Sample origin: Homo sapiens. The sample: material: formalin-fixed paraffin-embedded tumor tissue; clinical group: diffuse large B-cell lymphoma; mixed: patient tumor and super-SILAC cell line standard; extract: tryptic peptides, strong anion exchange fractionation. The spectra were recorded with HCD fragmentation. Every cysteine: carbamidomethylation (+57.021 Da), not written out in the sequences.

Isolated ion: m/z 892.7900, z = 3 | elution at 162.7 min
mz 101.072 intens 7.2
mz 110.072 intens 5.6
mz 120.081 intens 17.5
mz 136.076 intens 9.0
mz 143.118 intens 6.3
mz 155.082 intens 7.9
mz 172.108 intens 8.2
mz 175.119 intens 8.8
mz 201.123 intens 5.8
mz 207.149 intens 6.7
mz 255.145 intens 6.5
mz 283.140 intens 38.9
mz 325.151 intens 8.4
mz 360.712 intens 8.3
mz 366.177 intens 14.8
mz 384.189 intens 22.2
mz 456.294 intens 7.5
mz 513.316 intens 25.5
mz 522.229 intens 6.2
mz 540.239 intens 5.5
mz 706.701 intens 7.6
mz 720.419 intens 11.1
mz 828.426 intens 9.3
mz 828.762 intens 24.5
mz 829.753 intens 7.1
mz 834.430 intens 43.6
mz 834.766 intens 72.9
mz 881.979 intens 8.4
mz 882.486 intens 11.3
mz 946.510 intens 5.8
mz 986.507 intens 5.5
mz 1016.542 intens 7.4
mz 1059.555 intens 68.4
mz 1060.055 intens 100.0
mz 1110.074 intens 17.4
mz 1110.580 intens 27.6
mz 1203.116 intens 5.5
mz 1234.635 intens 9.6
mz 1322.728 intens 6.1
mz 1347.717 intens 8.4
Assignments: 1060.055 y21^2 | 834.766 y25^3 | 283.140 int. PGQ | 1110.580 y22^2 | 384.189 int. PGQT | 120.081 imm. F | 882.486 y18^2 | 101.072 imm. Q | 110.072 imm. H | 540.239 b6-18 | 1203.116 y24^2
Top candidate: SSPGQTPEEGAQALAEFAALHGPALRA
Assignment confidence: low
Observed mass: 2675.348 Da